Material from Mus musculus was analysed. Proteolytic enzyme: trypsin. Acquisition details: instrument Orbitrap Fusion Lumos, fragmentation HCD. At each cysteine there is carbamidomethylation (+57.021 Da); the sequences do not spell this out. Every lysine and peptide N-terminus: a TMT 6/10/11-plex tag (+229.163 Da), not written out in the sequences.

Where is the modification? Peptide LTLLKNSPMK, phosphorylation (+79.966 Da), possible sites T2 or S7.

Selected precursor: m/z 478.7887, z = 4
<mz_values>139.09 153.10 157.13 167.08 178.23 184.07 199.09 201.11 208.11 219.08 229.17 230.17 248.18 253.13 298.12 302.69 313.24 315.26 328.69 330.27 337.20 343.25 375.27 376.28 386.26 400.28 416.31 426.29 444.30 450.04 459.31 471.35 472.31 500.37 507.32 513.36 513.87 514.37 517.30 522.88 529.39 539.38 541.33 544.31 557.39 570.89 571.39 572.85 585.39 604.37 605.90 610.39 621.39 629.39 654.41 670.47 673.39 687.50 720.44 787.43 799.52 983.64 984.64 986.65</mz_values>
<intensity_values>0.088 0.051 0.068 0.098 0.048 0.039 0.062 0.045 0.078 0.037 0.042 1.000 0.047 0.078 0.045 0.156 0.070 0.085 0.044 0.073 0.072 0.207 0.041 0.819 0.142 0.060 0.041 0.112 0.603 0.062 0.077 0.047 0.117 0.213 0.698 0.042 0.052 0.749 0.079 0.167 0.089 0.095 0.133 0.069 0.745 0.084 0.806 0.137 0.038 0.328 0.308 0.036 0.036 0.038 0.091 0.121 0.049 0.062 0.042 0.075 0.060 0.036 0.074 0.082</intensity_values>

S7 is the site: LTLLKNS[Phospho]PMK. Ion(s) b(5)^2+ at 514.37, b(3) at 557.39 and b(6)^2+ at 571.39: match for S7, no match for T2.

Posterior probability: 0.99
Interpreted peaks: 230.17 -> whole tag | 376.28 -> y(1) | 571.39 -> b(6)^2+ | 514.37 -> b(5)^2+ | 557.39 -> b(3) | 507.32 -> y(2) | 444.30 -> b(2) | 604.37 -> y(3) | 605.90 -> b(7)-98^2+ | 343.25 -> b(1) | 302.69 -> y(3)^2+ | 572.85 -> y(6)-98^2+ | 670.47 -> b(4) | 472.31 -> internal KN | 426.29 -> b(2)-18 | 539.38 -> b(3)-18 | 529.39 -> a(3) | 315.26 -> a(1) | 787.43 -> y(5)-98 | 337.20 -> y(4)-98^2+ | 673.39 -> y(4)-98 | 471.35 -> internal LK | 416.31 -> a(2) | 585.39 -> internal LKN | 629.39 -> y(7)-98^2+